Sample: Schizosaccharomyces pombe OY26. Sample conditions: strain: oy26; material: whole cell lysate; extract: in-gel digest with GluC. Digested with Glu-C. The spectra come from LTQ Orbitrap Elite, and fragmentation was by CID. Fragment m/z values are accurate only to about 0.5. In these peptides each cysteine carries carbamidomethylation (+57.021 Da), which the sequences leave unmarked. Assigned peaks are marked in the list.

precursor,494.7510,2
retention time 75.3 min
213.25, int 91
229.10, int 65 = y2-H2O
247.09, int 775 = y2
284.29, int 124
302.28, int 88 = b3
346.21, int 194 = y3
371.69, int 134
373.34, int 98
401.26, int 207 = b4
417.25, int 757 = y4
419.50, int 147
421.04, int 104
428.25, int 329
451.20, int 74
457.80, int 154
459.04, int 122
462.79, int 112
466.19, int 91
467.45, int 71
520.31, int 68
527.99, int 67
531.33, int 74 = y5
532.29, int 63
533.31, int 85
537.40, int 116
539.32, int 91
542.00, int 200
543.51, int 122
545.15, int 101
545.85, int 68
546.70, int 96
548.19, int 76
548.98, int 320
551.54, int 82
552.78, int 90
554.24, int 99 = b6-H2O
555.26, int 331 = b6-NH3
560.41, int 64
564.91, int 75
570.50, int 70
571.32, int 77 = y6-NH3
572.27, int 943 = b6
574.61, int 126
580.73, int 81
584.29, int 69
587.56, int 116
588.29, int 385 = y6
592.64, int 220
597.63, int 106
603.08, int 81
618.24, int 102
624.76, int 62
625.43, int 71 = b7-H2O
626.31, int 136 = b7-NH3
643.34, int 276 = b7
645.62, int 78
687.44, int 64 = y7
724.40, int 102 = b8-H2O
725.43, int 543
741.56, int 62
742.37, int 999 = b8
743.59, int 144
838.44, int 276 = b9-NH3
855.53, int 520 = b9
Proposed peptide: VSDVGNAVLD - 99%
Elemental formula: C41H69N11O17; Calculated monoisotopic mass: 987.4873 Da; Error: +0.2 ppm; Share of listed intensity explained: 55%; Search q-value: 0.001; Observed mass: 987.487 Da; Termini: one end was not made by the enzyme; Residues the ladder does not order: V1-D3